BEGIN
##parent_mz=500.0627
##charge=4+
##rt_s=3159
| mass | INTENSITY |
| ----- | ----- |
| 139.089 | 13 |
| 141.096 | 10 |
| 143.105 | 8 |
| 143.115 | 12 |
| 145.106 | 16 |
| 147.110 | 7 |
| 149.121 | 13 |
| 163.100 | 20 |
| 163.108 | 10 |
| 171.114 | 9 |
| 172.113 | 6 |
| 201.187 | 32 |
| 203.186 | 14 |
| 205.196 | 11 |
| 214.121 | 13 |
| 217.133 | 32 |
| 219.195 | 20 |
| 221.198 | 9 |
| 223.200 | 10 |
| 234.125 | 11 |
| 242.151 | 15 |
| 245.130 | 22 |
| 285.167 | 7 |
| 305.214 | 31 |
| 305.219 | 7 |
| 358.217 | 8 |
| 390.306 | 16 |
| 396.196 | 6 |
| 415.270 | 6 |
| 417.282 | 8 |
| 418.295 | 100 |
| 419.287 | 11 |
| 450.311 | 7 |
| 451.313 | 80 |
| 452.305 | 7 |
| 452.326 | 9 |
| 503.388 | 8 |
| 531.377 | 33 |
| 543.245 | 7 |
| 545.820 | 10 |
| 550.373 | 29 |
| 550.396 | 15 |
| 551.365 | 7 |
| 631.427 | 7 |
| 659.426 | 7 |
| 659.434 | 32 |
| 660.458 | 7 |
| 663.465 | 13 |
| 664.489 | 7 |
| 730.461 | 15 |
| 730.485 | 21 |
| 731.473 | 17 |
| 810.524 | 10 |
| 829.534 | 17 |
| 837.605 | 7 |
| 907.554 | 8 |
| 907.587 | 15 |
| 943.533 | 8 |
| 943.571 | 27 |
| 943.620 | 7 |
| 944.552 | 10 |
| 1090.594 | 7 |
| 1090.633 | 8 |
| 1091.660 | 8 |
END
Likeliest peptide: (itraq8)-ILQAVNFPFLVK(itraq8) - 99%
Explained intensity: 41%
Bond coverage: 11 of 11
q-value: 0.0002
Species: Felis catus
Observed mass: 1996.222 Da
Labelled peaks: 390.306 a(1), 418.295 b(1), 451.313 y(1), 503.388 a(2), 531.377 b(2), 550.396 y(2), 631.427 a(3), 659.434 b(3), 663.465 y(3), 730.485 b(4), 810.524 y(4), 829.534 b(5), 907.587 y(5), 943.571 b(6), 1090.633 b(7)

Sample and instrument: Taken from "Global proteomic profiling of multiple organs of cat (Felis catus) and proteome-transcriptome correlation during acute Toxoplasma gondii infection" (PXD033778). The sample is from Felis catus. Digestion was done with trypsin. These spectra were measured on TripleTOF 5600.